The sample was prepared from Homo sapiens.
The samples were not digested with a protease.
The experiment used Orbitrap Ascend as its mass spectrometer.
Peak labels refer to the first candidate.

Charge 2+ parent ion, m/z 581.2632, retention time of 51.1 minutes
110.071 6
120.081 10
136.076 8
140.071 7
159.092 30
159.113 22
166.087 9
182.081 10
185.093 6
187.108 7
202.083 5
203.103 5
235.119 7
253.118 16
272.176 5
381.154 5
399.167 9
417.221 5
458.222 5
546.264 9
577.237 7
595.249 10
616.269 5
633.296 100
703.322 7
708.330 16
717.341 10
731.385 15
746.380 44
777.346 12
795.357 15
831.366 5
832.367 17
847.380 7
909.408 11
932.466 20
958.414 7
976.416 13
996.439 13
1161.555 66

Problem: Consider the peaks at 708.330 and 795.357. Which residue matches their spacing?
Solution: They sit 87.027 apart, and that matches serine (S) (residue mass 87.032).

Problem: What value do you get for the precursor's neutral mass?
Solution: A neutral mass of 1160.512 Da follows from (m/z − 1.00728) × 2.

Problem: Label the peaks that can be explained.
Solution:
  166.087 y1 +F
  253.118 y2 +S
  235.119 b2 +PH
  595.249 b6
  708.330 b7 +L
  795.357 b8 +S
  909.408 b9 +N
  996.439 b10 +S
  577.237 b6-H2O
  777.346 b8-H2O
  110.071 imm(H)
  120.081 imm(F)

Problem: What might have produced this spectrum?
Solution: PHDSSALSNSF
Reliability: 99%
Competing matches: -

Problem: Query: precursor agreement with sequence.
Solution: Theoretical m/z 581.2622; mass error +1.7 ppm.

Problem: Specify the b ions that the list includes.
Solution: b2, b6, b7, b8, b9 and b10.